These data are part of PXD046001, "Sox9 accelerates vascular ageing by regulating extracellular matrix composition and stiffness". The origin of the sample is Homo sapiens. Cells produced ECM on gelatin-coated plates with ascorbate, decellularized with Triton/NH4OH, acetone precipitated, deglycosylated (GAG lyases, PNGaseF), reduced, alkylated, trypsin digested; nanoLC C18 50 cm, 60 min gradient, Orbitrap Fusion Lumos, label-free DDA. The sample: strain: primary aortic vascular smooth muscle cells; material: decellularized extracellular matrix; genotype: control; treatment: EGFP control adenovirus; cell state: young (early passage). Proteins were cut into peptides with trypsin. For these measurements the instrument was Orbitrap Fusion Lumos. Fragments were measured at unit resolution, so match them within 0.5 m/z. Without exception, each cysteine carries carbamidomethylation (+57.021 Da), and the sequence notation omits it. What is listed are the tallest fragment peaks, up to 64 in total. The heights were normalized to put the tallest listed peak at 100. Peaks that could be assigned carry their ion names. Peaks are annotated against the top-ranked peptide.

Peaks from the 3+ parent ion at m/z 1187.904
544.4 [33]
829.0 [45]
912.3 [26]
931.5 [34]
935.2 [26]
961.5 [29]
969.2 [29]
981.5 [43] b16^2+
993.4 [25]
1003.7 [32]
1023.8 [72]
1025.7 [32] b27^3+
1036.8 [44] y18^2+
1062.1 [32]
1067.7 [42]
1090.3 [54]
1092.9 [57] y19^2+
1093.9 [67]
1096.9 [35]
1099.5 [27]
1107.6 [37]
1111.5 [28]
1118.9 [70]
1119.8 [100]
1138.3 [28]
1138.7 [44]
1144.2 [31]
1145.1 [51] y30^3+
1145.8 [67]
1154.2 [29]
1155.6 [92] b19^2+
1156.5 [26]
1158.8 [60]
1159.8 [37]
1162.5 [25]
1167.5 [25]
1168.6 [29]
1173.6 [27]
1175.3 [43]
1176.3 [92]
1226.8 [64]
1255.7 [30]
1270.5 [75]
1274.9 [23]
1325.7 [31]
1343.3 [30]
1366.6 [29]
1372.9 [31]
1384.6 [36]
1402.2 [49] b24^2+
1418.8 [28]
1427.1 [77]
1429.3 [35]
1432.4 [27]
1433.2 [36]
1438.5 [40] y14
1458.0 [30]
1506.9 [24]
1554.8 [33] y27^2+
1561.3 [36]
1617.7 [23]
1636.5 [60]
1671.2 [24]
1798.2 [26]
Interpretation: ENPLDSSVEFMQIWRKYDADSSGFISAAELR, 90%
Modifications: none
Elemental formula: C157H237N41O52S
Explained intensity: 17%
Backbone bonds with an ion: 9 of 30
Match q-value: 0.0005
Source protein: Secretagogin (SCGN, O76038)
Residues: 101-131
Species: Homo sapiens